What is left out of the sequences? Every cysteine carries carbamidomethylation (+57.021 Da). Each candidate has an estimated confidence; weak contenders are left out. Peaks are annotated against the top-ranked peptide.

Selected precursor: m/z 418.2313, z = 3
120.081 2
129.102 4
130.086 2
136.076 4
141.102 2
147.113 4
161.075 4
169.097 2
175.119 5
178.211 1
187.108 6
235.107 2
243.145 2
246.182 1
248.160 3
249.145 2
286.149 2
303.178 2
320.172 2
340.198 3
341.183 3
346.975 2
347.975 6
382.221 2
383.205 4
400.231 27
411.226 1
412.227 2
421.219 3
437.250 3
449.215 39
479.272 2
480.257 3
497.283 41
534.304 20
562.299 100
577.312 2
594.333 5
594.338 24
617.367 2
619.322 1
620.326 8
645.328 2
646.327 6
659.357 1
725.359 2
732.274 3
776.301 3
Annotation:
ion	m/z
imm(Y)	136.076
internal PA-CO	141.102
internal PA	169.097
y1	175.119
y5²⁺	249.145
y3-NH3	286.149
y3	303.178
b2	320.172
y4-H2O	382.221
y4-NH3	383.205
y4	400.231
parent-H2O³⁺	412.227
a3	421.219
b3	449.215
y5-NH3	480.257
y5	497.283
a4	534.304
b4	562.299
y6-NH3	577.312
y6	594.333
b5	659.357
Best hit: RYELPPPPAGR, confident, 99%
Mods: none | Intensity explained: 73% | Bond coverage: 8 of 10 | Observed mass: 1251.672 Da

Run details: Species in the dataset: Spodoptera frugiperda and Trichoplusia ni. Sample details: strain: High Five; material: cells; extract: tryptic peptides, high pH reversed-phase prefractionated; method: MaxQuant Andromeda peak list, HCD FTMS. Protease used: trypsin. The peak lists were processed by MaxQuant, which moves fragments of known charge to their 1+ m/z.